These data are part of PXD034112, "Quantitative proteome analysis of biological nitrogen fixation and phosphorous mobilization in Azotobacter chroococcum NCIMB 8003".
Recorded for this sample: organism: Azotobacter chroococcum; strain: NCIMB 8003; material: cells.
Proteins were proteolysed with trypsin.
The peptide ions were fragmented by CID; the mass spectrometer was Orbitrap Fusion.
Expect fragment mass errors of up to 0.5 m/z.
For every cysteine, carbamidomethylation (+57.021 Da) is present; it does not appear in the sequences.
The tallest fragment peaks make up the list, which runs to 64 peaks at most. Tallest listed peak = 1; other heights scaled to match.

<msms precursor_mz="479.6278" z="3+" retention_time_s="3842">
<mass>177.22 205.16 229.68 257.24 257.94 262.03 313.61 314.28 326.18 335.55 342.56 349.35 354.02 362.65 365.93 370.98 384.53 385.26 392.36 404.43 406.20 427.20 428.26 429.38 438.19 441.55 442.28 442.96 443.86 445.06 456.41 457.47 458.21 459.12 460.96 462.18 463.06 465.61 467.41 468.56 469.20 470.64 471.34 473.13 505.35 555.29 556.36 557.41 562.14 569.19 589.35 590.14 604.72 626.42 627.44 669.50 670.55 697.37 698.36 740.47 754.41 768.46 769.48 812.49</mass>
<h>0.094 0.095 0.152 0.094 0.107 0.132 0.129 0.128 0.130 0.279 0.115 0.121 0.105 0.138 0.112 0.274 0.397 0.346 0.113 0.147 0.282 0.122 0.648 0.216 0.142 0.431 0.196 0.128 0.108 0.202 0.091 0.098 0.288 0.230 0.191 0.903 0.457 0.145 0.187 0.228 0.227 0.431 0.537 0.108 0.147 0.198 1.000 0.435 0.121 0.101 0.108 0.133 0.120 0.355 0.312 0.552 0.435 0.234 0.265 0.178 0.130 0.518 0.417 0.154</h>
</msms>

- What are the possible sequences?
  * LAEQLAAAIQPLAK (99%)

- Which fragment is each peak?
  428.26 [y4]; 556.36 [y5]; 669.50 [y6]; 740.47 [y7]; 370.98 [y7^2]; 406.20 [y8^2]; 442.28 [b4]; 555.29 [b5]; 626.42 [b6]; 697.37 [b7]; 349.35 [b7^2]; 768.46 [b8]; 384.53 [b8^2]; 505.35 [b10^2]; 441.55 [b9^2 or y9^2]; 429.38 [y4+i]; 557.41 [y5+i]

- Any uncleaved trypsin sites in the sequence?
  Zero.

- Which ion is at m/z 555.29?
  m/z 555.29, ion b5, the first 5 residues (LAEQL), charge 1+.

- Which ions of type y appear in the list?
  y4, y5, y6, y7 and y8.